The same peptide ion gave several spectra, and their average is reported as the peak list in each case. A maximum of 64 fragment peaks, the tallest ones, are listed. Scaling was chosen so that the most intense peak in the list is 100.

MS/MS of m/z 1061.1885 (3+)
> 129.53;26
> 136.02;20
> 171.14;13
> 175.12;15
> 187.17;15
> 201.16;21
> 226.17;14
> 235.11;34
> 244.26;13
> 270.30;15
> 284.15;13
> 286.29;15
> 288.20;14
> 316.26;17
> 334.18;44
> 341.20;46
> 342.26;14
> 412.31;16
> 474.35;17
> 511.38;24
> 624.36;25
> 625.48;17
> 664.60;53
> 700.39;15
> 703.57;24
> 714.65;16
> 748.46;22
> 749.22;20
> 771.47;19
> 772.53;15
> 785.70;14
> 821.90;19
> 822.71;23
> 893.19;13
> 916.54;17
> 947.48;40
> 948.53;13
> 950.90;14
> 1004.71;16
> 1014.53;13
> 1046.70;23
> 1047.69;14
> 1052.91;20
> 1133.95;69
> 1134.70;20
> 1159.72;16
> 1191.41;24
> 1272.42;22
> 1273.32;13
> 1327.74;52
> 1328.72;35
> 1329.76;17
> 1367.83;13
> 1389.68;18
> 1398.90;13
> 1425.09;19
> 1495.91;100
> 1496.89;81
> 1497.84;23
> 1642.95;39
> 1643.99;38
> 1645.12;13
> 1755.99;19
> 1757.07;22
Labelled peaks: 136.02: Imm-Y, 235.11: b2+, 316.26: b3-H2O+, 334.18: b3+, 474.35: y8++ or b5-H2O+, 664.60: y12++ or b13++, 748.46: y14++, 821.90: y15++, 916.54: b8+, 947.48: y8+, 948.53: y8+ isotope, 1046.70: y9+, 1047.69: y9+ isotope, 1133.95: y22++, 1159.72: y10+, 1272.42: y24++, 1327.74: y12+, 1328.72: y12+ isotope, 1389.68: y26++, 1398.90: y13+, 1425.09: y27++, 1495.91: y14+, 1496.89: y14+ isotope, 1642.95: y15+, 1643.99: y15+ isotope, 1755.99: y16+, 1757.07: y16+ isotope
Potential peptides:
* M(ox)SVASFYNPGADAVIFPAPALVGEEERAEK - 99%
Modifications: oxidation on M1; Calculated monoisotopic mass: 3180.5438 Da; Matched intensity: 57%; Backbone bonds with an ion: 13 of 29

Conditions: Organism of origin: Zea mays. Fragmentation type: HCD. Fragments were measured at unit resolution, so match them within 0.5 m/z.